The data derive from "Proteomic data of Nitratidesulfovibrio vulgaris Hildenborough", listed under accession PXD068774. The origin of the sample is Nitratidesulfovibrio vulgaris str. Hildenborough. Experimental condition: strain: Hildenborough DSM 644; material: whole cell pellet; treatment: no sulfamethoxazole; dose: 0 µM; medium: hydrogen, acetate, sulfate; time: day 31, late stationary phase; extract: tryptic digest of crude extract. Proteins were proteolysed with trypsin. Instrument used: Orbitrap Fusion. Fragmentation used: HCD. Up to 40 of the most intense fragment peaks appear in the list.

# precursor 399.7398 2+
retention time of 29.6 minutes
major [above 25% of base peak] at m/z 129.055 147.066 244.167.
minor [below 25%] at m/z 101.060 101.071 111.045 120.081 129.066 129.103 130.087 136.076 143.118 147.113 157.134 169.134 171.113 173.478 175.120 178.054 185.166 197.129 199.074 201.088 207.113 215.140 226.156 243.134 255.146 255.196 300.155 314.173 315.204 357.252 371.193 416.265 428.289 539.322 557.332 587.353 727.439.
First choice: AGIEAIPK (almost certain, 99%)
Modifications: none
Molecular formula: C36H63N9O11
Intensity explained: 45%
Bond coverage: 7 of 7
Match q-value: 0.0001
Source protein: Putative glutamine transport system permease protein GlnP (DVU_1237, Q72CP6)
Taxon: Nitratidesulfovibrio vulgaris
Neutral mass: 797.465 Da
Residues whose order the peaks leave open: none
Peak identities:
- a2, 101.071
- b2, 129.066
- y1-18, 129.103
- y1-17, 130.087
- y1, 147.113
- y2-18, 226.156
- y2, 244.167
- int. GIE, 300.155
- int. IEA, 314.173
- y3, 357.252
- b4, 371.193
- y4, 428.289
- y5-18, 539.322
- y5, 557.332
- y7, 727.439